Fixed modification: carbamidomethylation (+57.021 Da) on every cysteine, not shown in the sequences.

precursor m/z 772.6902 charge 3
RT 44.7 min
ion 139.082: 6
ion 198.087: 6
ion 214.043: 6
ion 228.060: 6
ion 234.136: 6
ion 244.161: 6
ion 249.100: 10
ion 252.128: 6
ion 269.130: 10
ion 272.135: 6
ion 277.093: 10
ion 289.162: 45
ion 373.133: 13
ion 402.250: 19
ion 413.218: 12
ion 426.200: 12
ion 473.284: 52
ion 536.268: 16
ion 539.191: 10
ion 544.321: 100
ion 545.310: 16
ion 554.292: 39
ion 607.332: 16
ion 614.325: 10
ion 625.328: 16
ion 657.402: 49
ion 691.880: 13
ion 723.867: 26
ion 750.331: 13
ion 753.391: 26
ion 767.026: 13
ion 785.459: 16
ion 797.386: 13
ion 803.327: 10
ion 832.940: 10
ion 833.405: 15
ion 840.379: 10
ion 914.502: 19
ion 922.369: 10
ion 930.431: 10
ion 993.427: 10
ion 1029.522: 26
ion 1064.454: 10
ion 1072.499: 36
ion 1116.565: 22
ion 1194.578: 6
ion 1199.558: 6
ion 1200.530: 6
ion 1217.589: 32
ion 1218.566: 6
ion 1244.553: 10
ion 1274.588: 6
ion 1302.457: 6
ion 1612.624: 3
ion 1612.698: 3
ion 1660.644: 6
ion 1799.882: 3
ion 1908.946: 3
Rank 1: T(+79.97)ASQALAQTM(+15.99)TSDEQIAAINR (60%); or TAS(+79.97)QALAQTM(+15.99)TSDEQIAAINR (40%)
Interpreted peaks for the leading candidate: 272.135 y2-NH3; 289.162 y2; 373.133 int DEQ; 402.250 y3; 473.284 y4; 539.191 b5; 544.321 y5; 554.292 b6-H3PO4; 625.328 b7-H3PO4; 657.402 y6; 753.391 b8-H3PO4; 767.026 parent-NH3^3; 785.459 y7; 797.386 y14^2; 914.502 y8; 1029.522 y9; 1116.565 y10; 1217.589 y11

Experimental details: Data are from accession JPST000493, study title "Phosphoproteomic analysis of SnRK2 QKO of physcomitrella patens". Sample conditions: organism: Physcomitrella patens. Digest: trypsin. The mass spectrometer was TripleTOF 5600.